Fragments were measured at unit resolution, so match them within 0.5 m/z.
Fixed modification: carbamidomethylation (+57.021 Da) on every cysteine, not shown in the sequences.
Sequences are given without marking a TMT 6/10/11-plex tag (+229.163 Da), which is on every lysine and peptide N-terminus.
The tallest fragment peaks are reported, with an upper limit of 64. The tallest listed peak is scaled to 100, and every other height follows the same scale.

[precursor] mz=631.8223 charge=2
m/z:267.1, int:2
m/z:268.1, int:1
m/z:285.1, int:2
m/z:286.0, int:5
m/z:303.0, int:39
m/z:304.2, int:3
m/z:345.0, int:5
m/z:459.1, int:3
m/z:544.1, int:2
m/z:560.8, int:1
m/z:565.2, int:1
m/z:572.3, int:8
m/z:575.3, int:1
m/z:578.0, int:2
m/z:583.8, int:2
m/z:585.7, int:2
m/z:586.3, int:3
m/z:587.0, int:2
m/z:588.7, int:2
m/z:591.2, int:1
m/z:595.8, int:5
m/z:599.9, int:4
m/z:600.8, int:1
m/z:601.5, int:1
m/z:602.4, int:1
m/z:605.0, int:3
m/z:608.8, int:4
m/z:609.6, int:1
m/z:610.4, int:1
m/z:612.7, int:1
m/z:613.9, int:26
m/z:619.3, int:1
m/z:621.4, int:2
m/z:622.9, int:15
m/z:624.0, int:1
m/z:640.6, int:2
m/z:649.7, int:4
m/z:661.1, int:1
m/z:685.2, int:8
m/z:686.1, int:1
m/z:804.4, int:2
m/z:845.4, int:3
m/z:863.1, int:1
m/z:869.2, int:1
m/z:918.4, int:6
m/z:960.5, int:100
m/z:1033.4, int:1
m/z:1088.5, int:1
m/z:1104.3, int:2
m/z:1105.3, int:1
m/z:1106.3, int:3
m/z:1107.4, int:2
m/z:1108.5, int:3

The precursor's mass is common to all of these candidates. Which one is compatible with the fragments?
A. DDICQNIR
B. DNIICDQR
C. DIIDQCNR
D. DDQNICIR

Which one? B, DNIICDQR.

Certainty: confident
Fragment annotation: y2 (303.0) | y4 (578.0) | y7 (918.4) | b1 (345.0) | b2 (459.1) | b3 (572.3) | b4 (685.2) | b5 (845.4) | b6 (960.5) | y2-NH3 (286.0) | precursor-H2O++ (622.9) | b4 isotope (686.1)